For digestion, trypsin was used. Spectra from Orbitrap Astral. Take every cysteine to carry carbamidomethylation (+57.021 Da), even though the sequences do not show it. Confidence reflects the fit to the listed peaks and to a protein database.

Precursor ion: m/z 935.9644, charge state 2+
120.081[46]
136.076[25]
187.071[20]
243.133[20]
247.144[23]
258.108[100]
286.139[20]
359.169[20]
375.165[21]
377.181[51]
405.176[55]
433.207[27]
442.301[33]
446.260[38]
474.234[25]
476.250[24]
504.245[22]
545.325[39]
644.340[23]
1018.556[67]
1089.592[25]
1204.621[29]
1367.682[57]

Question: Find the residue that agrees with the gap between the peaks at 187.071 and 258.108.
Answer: Observed difference: 71.037. Matching residue: alanine (A). Residue mass: 71.037.

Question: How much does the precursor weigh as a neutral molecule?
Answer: Using (m/z − 1.00728) × 2, the mass is 1869.914 Da.

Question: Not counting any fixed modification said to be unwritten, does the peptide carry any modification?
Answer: Nope.

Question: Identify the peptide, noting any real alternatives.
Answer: ADAFVYDAPYNVVAVEK 99%

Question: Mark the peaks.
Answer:
Imm-F 120.08
Imm-Y 136.08
b2 187.07
internal-FV 247.14
b3 258.11
internal-PYN 375.17
a4 377.18
b4 405.18
internal-DAFV 433.21
y4 446.26
internal-PYNV 474.23
a5 476.25
b5 504.25
y5 545.33
internal-PYNVVA 644.34
y9 1018.56
y10 1089.59
y11 1204.62
y12 1367.68

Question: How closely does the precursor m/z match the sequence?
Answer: That is an error of -0.3 ppm, since the calculated m/z is 935.9647.

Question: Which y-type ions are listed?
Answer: y4, y5, y9, y10, y11 and y12.

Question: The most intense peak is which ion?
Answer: mz=258.108; ion=b3; description=the first 3 residues (ADA), charge 1+

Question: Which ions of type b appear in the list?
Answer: b2, b3, b4 and b5.